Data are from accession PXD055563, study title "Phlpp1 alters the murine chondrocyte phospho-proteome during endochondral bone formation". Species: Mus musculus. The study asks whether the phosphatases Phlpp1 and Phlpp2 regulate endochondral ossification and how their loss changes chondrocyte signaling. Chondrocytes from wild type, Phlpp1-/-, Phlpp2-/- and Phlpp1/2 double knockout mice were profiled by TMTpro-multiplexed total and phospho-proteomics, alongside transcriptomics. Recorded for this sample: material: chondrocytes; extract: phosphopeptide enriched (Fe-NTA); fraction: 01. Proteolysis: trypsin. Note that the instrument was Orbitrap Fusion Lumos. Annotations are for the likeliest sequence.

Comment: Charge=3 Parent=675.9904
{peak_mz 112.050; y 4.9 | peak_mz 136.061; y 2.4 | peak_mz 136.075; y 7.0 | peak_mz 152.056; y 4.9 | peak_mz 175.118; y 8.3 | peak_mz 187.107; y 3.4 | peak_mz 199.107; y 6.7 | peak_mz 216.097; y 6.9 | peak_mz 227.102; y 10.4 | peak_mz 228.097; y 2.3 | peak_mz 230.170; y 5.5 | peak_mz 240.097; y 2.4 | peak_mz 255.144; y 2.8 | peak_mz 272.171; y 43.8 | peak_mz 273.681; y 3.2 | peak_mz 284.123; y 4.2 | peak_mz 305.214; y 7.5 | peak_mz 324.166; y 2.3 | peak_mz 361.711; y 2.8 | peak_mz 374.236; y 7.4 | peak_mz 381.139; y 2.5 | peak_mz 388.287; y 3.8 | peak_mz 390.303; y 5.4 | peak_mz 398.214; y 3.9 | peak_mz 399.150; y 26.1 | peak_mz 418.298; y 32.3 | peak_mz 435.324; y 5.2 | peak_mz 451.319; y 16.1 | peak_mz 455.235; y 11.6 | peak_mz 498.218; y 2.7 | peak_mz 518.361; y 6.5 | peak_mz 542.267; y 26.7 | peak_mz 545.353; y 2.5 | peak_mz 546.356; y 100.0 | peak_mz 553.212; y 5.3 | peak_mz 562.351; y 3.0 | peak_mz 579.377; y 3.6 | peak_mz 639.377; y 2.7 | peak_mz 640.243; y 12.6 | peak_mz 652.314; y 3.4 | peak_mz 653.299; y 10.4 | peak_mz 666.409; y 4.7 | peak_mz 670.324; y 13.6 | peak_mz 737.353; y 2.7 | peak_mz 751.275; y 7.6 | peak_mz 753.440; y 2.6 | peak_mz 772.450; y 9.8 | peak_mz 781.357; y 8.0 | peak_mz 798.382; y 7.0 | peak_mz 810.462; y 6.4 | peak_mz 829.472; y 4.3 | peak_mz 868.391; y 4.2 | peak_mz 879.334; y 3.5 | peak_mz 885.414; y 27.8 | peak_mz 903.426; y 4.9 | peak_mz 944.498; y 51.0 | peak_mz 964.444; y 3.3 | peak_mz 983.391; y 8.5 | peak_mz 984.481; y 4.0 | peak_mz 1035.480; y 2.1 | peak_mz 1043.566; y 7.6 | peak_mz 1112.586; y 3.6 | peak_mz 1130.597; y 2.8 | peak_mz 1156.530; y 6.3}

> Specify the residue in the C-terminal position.
Arginine (R)

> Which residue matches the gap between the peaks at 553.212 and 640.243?
Peak-to-peak difference 87.031; matches serine (S), residue mass 87.032.

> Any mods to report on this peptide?
Yes, this peptide carries a TMTpro tag on the N-terminus and phosphorylation on S14.

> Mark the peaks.
  175.118 y1+
  272.171 y2+
  553.212 y5+
  640.243 y6+
  983.391 y9+
  418.298 b1+
  546.356 b2+
  772.450 b4+
  829.472 b5+
  944.498 b6+
  1043.566 b7+
  1130.597 b8+
  255.144 y2-NH3+
  398.214 y4-H3PO4+
  455.235 y5-H3PO4+
  542.267 y6-H3PO4+
  751.275 y7-NH3+
  798.382 y8-H3PO4+
  879.334 y8-NH3+
  885.414 y9-H3PO4+
  984.481 y10-H3PO4+
  1156.530 y12-H3PO4+
  1112.586 b8-H2O+
  390.303 a1+
  518.361 a2+
  187.107 internal VS
  199.107 internal PE-CO
  216.097 internal SQ
  227.102 internal PE
  284.123 internal PEG
  399.150 internal PEGD
  498.218 internal PEGDV
  305.214 whole tag

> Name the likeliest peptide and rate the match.
[+304.2071]-LQPEGDVSQQSGGS[+79.9663]PR
Reliability: 0.99

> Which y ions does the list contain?
y1, y2, y5, y6 and y9.

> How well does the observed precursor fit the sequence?
That is an error of +0.2 ppm, since the calculated m/z is 675.9902.